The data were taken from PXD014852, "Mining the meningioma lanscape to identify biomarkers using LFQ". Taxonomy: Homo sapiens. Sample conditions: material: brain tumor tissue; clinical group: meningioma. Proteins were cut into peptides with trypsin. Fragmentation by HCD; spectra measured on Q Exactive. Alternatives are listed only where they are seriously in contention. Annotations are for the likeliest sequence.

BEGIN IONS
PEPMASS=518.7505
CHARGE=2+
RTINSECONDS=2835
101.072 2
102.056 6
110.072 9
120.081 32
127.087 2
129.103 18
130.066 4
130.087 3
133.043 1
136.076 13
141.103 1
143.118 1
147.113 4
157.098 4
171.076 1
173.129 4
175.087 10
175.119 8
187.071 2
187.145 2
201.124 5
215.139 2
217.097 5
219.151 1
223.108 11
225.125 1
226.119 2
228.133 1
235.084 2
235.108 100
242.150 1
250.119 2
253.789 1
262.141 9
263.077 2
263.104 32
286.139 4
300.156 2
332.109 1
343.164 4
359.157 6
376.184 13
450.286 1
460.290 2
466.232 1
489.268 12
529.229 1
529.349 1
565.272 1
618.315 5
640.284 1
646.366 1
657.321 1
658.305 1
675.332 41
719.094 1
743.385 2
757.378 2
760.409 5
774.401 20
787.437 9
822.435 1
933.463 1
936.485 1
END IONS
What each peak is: y1 (147.113); y2 (262.141); y3 (376.184); y4 (489.268); y5 (618.315); y6 (675.332); y7 (774.401); b2 (263.104); y1-H2O (129.103); y1-NH3 (130.087); y3-NH3 (359.157); y6-H2O (657.321); y6-NH3 (658.305); y7-NH3 (757.378); a2 (235.108); internal VG (157.098); internal GE (187.071); internal VGE (286.139); internal GEL (300.156); internal LND (343.164); immonium E (102.056); immonium F (120.081)
Peptide call: DFVGELNDK - 99%
Chemical formula: C45H69N11O17; Error: -0.8 ppm; Intensity explained: 72%; Cleavages seen: 7 of 8; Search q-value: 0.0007; Precursor neutral mass: 1035.486 Da; Peptide ends: one end was not made by the enzyme